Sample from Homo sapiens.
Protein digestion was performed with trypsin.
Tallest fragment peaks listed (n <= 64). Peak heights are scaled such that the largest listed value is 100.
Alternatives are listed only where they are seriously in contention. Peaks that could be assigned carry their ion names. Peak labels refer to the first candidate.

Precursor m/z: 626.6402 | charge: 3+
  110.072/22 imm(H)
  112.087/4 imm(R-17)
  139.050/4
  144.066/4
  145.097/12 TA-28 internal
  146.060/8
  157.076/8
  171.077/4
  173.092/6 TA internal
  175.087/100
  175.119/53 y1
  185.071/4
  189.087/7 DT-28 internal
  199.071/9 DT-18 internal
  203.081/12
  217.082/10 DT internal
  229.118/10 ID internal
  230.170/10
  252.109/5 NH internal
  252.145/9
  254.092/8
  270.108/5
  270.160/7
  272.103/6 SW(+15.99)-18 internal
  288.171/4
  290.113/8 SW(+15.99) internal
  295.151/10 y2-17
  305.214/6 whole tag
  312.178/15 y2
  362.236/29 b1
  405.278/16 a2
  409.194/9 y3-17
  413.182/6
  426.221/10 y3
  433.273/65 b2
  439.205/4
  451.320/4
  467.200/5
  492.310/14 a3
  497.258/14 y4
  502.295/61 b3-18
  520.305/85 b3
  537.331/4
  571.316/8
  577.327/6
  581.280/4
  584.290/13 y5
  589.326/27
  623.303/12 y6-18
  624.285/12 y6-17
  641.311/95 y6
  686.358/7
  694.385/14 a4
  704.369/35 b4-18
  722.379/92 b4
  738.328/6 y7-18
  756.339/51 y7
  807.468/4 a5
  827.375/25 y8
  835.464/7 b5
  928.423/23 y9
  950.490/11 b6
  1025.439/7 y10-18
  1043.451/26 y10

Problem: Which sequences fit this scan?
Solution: (+304.21)-GASW(+15.99)IDTADGSANHR
Reliability: 0.90